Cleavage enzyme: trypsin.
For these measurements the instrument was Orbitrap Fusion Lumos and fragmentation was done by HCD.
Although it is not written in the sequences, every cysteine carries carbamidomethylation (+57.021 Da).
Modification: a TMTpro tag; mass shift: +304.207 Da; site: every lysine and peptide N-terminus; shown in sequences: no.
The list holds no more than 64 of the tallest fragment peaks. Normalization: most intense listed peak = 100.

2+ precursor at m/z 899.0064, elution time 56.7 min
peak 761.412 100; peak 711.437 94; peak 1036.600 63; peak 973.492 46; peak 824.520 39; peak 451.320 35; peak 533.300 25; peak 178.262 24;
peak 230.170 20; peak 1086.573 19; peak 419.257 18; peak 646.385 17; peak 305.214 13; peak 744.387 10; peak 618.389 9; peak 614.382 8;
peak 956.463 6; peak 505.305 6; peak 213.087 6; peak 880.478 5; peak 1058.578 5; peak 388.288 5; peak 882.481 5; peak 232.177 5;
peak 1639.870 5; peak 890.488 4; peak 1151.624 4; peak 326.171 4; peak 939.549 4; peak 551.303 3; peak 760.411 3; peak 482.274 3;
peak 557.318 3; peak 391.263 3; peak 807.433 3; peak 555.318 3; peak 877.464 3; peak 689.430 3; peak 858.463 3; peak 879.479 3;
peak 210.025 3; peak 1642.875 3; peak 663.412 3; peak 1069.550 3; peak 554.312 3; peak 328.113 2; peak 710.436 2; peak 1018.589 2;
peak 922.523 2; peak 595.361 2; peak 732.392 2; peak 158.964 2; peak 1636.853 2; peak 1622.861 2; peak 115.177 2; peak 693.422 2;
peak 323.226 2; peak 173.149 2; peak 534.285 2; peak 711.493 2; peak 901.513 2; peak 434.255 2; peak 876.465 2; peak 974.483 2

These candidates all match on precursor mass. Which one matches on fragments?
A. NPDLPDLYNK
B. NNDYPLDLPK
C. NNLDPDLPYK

Candidate C.

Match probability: 0.99
Ions assigned:
451.320 y1+ +K
614.382 y2+ +Y
711.437 y3+ +P
824.520 y4+ +L
939.549 y5+ +D
1036.600 y6+ +P
1151.624 y7+ +D
419.257 b1+ +N
533.300 b2+ +N
646.385 b3+ +L
761.412 b4+ +D
858.463 b5+ +P
973.492 b6+ +D
1086.573 b7+ +L
693.422 y3-H2O+
922.523 y5-NH3+
1018.589 y6-H2O+
744.387 b4-NH3+
956.463 b6-NH3+
1069.550 b7-NH3+
391.263 a1+
505.305 a2+
618.389 a3+
1058.578 a7+
890.488 precursor-NH3++
213.087 int(DP)
326.171 int(LDP)
328.113 int(DPD)
305.214 whole tag